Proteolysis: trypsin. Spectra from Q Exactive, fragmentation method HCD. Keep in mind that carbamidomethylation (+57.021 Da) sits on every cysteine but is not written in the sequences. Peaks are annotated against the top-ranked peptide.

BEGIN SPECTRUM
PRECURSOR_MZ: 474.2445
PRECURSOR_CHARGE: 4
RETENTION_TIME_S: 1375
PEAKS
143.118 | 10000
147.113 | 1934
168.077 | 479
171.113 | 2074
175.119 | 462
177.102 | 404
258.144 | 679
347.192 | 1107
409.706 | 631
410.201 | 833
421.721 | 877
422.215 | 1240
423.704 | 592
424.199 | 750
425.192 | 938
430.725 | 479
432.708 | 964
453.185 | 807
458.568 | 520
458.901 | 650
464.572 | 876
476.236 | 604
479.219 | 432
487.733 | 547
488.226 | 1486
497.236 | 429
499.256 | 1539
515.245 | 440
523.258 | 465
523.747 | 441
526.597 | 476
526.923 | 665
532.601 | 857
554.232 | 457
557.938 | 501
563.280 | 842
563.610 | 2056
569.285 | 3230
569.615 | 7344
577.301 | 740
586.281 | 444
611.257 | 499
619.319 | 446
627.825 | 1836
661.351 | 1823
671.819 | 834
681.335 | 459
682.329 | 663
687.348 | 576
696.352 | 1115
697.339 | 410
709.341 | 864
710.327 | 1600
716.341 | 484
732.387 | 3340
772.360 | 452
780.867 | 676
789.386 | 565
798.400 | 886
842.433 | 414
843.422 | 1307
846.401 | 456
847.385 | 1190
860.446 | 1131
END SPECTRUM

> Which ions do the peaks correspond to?
143.118: a2; 147.113: y1; 171.113: b2; 258.144: y2-H2O; 347.192: y3; 421.721: y8-H2O²⁺; 422.215: y8-NH3²⁺; 430.725: y8²⁺; 464.572: y13³⁺; 476.236: y4; 499.256: y9²⁺; 532.601: y15³⁺; 577.301: y11²⁺; 627.825: y12²⁺; 661.351: y6; 687.348: y13-H2O²⁺; 696.352: y13²⁺; 732.387: y7; 842.433: y8-H2O; 843.422: y8-NH3; 860.446: y8

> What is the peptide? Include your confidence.
AVQGFHTGVHQAGKEAEK 99%

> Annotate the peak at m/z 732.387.
The signal at m/z 732.387 is annotated y7: the last 7 residues (AGKEAEK), charge 1+.

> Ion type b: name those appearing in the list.
b2.